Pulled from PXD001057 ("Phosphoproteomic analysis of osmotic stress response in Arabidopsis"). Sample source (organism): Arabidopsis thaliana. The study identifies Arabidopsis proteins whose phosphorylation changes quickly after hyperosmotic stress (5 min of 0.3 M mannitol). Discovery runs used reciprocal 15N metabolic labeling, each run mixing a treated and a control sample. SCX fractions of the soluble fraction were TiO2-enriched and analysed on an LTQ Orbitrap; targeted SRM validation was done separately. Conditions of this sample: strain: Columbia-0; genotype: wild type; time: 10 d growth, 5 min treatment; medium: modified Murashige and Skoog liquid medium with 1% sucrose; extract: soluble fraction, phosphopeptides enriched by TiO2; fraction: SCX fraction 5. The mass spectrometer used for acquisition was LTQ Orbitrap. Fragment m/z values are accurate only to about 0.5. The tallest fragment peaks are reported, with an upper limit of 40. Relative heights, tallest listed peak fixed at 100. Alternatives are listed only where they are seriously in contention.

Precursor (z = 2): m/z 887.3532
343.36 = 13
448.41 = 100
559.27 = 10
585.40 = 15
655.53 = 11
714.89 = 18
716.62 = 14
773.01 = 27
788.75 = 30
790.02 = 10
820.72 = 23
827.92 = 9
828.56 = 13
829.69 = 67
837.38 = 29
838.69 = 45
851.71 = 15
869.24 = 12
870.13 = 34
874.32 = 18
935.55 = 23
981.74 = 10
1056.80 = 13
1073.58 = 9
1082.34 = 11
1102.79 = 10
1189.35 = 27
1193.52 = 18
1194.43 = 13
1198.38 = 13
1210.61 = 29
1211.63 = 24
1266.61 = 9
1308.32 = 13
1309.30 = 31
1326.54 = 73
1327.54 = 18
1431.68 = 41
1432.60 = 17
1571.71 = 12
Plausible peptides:
#1 NDLNQSS[Phospho]DDEQPFGK (medium, 80%)
#2 NDLNQS[Phospho]SDDEQPFGK (very low, 20%)
Protein: UPF0725 protein At3g19520 (At3g19520, Q9LH42)
Position in protein: 294-308
Precursor neutral mass: 1772.692 Da
Assigned peaks under the best match: 343.36 -> b3, 448.41 -> y4, 585.40 -> b5, 655.53 -> b6-NH3, 716.62 -> y12^2, 773.01 -> y13^2, 838.69 -> prec-H3PO4^2, 935.55 -> y8, 1198.38 -> b10, 1326.54 -> b11, 1327.54 -> b11+i, 1431.68 -> y12, 1432.60 -> y12+i